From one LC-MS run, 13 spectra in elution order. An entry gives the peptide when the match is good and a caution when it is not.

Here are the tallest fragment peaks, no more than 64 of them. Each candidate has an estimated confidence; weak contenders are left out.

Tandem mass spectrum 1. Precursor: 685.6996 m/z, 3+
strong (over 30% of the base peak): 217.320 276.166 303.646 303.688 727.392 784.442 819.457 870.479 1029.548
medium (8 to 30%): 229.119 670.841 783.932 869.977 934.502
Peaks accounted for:
y2	276.166
y11^2	670.841
y12^2	727.392
y13^2	783.932
y14^2	819.457
y15^2	869.977
y15^2 13C	870.479
Proposed peptides:
* TSQTALLQLRPN[Deamidated]QTPETR: about even
* TSQTALLQLRPNQ[Deamidated]TPETR: less likely
* TSQTALLQ[Deamidated]LRPNQTPETR: less likely
Same sequence; the site is what is uncertain.

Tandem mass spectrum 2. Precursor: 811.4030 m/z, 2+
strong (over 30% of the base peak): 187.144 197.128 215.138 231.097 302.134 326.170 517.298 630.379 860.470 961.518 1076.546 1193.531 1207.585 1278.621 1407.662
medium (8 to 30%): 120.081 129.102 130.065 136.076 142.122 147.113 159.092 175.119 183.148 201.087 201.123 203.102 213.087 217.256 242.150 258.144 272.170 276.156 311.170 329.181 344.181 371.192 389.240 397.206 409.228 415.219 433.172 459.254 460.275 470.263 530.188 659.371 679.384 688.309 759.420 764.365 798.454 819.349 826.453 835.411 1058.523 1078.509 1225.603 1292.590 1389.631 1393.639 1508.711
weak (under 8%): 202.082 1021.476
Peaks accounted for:
y1	147.113
y2	276.156
y3	389.240
y4	460.275
y5	517.298
y6	630.379
y7	759.420
y8	860.470
y9	961.518
y10	1076.546
y11	1207.585
y12	1278.621
y13	1407.662
y14	1508.711
b2	215.138
b3	344.181
b4	415.219
y1-H2O	129.102
y2-H2O	258.144
b2-H2O	197.128
b3-H2O	326.170
b4-H2O	397.206
a2	187.144
EA internal	201.087
TT internal	203.102
TE-H2O internal	213.087
TE internal	231.097
LGA internal	242.150
TEA internal	302.134
ELGA internal	371.192
TEAM internal	433.172
Proposed peptides:
* ITEAMDTTELGALEK: more likely than not

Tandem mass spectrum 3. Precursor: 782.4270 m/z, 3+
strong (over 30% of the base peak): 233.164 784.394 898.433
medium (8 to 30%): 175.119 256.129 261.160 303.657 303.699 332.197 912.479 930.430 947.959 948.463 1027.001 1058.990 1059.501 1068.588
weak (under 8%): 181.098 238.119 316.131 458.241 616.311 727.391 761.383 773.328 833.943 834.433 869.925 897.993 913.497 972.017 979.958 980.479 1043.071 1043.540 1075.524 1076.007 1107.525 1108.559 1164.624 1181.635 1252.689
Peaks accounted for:
y1	175.119
y5	616.311
y7	784.394
y8	912.479
y10	1068.588
y12	1252.689
y16^2	833.943
y17^2	897.993
b2	261.160
b3	332.197
y11-NH3	1164.624
a2	233.164
Proposed peptides:
* FIAAFKEDVAALGVKPATENPR with an M+1 precursor: highly likely
Mods: none
Monoisotopic mass: 2343.2587 Da
Bond coverage: 10 of 21

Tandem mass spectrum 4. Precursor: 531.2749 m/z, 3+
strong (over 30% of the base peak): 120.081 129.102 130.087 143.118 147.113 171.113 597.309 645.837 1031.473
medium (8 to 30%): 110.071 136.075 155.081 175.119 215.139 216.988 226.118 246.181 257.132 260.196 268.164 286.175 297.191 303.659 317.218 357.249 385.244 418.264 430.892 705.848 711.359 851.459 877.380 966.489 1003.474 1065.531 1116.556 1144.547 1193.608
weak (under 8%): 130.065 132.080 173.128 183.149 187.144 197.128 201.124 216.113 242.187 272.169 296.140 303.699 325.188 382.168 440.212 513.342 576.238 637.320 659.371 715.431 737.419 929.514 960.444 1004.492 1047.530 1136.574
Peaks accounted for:
y1	147.113
y2	260.196
y4	418.264
y7	715.431
y9	966.489
y11	1136.574
y12	1193.608
y12^2	597.309
y13^2	645.837
y13^3	430.892
y14^2	711.359
b2	171.113
b9	877.380
y1-H2O	129.102
y1-NH3	130.087
y2-H2O	242.187
y4-NH3^2	201.124
y5-H2O	513.342
y10-H2O	1047.530
y13-NH3^2	637.320
a2	143.118
PG internal	155.081
PGA internal	226.118
PGAV internal	325.188
LSAI internal	385.244
PGAVD[Cation:Na]N internal	576.238
Proposed peptides:
* GLMPGAVDNPSLSAIK plus a sodium ion in place of a proton (+21.982 Da), site not determined: highly likely

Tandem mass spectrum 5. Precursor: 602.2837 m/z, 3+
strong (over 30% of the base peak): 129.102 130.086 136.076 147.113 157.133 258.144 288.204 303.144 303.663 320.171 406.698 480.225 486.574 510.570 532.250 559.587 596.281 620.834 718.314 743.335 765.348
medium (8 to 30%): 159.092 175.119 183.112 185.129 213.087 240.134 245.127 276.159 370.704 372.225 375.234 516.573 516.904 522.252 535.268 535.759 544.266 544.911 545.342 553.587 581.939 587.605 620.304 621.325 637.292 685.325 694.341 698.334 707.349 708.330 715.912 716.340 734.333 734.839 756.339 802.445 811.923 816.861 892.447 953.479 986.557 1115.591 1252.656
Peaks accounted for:
y1	147.113
y2	276.159
y9^2	544.266
y11^2	637.292
y13^2	743.335
b2	320.171
b4	532.250
b6	718.314
b13^2	765.348
y1-H2O	129.102
y1-NH3	130.086
y2-H2O	258.144
y9-H2O^2	535.268
y9-NH3^2	535.759
y13-H2O^2	734.333
y13-NH3^2	734.839
b2-NH3	303.144
b13-H2O^2	756.339
precursor-H2O^3	596.281
LA-CO internal	157.133
LA internal	185.129
PD internal	213.087
Y immonium	136.076
Proposed peptides:
* YRPDADILALTFDEK with a calcium ion in place of two protons (+37.947 Da) (unlocalised): about even

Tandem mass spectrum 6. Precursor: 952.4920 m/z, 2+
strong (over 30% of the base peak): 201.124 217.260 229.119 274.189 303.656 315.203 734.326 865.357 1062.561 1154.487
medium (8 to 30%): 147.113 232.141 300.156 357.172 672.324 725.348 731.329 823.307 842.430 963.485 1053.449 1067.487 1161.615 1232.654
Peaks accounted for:
y1	147.113
y3	315.203
y9	963.485
y10	1062.561
y11	1161.615
y12	1232.654
b2	229.119
b3	300.156
b7	672.324
b9	842.430
b8-H2O	725.348
a2	201.124
Proposed peptides:
* N[Deamidated]LASVDAAVVNNSYAVPAK: highly likely
Mods: deamidation on N1
Monoisotopic mass: 1902.9687 Da
Bond coverage: 8 of 18

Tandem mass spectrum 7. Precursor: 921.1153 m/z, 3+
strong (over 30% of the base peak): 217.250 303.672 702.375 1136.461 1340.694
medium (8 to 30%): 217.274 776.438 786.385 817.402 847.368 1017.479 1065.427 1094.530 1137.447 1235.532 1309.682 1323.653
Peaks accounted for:
y9	1065.427
y10	1136.461
y11	1235.532
b6^2	303.672
b8	776.438
b13	1323.653
Proposed peptides:
* HGVQALGIMTISDSLVADEDTTAEER with an M+3 precursor: about even

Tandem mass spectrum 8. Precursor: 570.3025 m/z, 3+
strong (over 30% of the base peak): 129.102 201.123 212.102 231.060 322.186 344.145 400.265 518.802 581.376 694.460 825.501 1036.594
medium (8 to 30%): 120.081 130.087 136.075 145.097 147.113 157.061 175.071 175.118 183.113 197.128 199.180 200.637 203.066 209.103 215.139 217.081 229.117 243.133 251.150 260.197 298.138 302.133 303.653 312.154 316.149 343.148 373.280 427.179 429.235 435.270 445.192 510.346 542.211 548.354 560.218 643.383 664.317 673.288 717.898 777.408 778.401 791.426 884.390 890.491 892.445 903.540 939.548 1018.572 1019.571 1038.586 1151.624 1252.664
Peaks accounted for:
y1	147.113
y2	260.197
y3	373.280
y5	581.376
y6	694.460
y7	825.501
y8	939.548
y9	1036.594
y9^2	518.802
y10	1151.624
y11	1252.664
b2	229.117
b3	344.145
b8	884.390
y1-H2O	129.102
y1-NH3	130.087
y9-NH3	1019.571
a2	201.123
a3	316.149
LT-H2O internal	197.128
N[Deamidated]D-CO internal	203.066
AH internal	209.103
PN internal	212.102
LT internal	215.139
TD internal	217.081
N[Deamidated]D internal	231.060
HL internal	251.150
LAH internal	322.186
LAHL internal	435.270
N[Deamidated]DLT internal	445.192
Proposed peptides:
* IN[Deamidated]DLTDPNMLAHLLK: almost certain
Mods: deamidation on N2
Monoisotopic mass: 1707.8866 Da
Bond coverage: 12 of 14

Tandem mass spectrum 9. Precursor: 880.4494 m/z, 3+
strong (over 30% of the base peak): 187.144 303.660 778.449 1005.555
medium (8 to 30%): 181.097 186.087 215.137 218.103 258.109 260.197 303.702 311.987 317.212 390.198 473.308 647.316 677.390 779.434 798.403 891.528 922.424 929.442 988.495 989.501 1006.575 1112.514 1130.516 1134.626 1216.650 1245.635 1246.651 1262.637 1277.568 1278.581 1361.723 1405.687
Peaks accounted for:
y2	260.197
y4	473.308
y6	677.390
y7	778.449
y8	891.528
y9	1005.555
y10	1134.626
y12	1361.723
b8	798.403
b9	929.442
b11	1130.516
b12	1277.568
y11-NH3	1245.635
b11-H2O	1112.514
b17-NH3^2	922.424
b12 13C	1278.581
Proposed peptides:
* KQANALGDMNSFVQENLTGFNVIK with an M+1 precursor: highly likely
Mods: none
Monoisotopic mass: 2637.3221 Da
Bond coverage: 11 of 23

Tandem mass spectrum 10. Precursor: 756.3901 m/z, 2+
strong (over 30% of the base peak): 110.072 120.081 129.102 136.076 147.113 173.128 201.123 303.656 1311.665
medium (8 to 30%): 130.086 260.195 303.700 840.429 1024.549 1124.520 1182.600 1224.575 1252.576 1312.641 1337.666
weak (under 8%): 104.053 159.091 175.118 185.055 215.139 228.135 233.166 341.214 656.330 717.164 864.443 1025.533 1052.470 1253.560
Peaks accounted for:
y1	147.113
y2	260.195
y7	840.429
y9	1024.549
y11	1182.600
y12	1311.665
y12^2	656.330
b2	201.123
b11	1124.520
b12	1252.576
y1-H2O	129.102
y1-NH3	130.086
a2	173.128
M immonium	104.053
Proposed peptides:
* SIEGTALGIMEQLK and a sodium ion in place of a proton (+21.982 Da), position not fixed by the fragments: highly likely

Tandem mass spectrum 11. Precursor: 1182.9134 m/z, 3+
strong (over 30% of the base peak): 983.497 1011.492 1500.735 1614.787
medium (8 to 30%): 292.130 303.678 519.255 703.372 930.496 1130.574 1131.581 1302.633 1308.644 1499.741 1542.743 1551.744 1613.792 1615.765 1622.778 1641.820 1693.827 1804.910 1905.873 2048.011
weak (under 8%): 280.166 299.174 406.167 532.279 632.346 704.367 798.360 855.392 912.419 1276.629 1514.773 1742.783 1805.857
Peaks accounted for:
y4	519.255
y5	632.346
y6	703.372
y8	930.496
y10	1130.574
y12	1302.633
y14	1500.735
y15	1614.787
y17	1905.873
b7	855.392
b8	912.419
b9	1011.492
b12	1308.644
b14	1542.743
b15	1641.820
b16	1804.910
a9	983.497
YQ internal	292.130
PSLYA internal	532.279
y10 13C	1131.581
Proposed peptides:
* RTYTEGFGVPSLYAVYQNPTGN[Deamidated]AENIALDWAK: about even
* RTYTEGFGVPSLYAVYQNPTGNAENIALDWAK with an M+1 precursor: less likely
The 1 Da shift has two readings: isotope or deamidation.

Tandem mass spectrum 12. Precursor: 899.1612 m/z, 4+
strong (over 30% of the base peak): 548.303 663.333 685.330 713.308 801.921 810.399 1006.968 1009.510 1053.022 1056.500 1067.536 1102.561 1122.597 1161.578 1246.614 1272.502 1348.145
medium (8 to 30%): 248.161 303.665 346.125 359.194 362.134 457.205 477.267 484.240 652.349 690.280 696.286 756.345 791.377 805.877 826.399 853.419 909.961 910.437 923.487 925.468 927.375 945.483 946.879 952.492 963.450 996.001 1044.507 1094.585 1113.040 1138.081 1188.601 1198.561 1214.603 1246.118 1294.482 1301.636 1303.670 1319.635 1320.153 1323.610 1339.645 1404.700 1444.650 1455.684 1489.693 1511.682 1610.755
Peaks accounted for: -
Proposed peptides: not identified

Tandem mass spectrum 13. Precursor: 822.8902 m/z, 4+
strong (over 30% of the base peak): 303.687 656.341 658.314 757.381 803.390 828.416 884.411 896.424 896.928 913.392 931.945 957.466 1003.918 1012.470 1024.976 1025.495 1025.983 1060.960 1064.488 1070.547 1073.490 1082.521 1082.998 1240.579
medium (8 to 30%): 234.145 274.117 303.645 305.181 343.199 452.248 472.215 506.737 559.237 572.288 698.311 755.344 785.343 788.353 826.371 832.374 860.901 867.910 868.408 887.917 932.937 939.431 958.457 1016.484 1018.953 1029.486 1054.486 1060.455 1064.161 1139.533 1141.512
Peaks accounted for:
y2	234.145
y3	305.181
y4	452.248
y6	656.341
y7	757.381
y8	828.416
y9	957.466
y10	1070.547
y15^2	803.390
y16^2	860.901
y17^2	896.424
y18^2	931.945
y19^2	1024.976
y20^2	1082.521
b6	658.314
b8	884.411
b9	1012.470
b9^2	506.737
b11	1240.579
b18^2	1003.918
b19^2	1060.455
y17-NH3^2	887.917
y19-NH3^2	1016.484
y20-H2O^2	1073.490
AERD internal	472.215
y17^2 13C	896.928
Proposed peptides:
* VSAERDPEQIDWAADGVEIVLEATGFFASK with a potassium ion in place of a proton (+37.956 Da); the site is not settled: highly likely

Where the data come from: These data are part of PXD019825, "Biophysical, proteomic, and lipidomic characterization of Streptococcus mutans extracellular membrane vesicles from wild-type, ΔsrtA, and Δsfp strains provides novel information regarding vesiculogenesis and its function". Organism: Streptococcus mutans serotype C. Sample details: material: cytoplasmic membrane; medium: Terleckyj defined medium; genotype: wild type. Protein cleavage by trypsin. Instrument of acquisition: Q Exactive HF.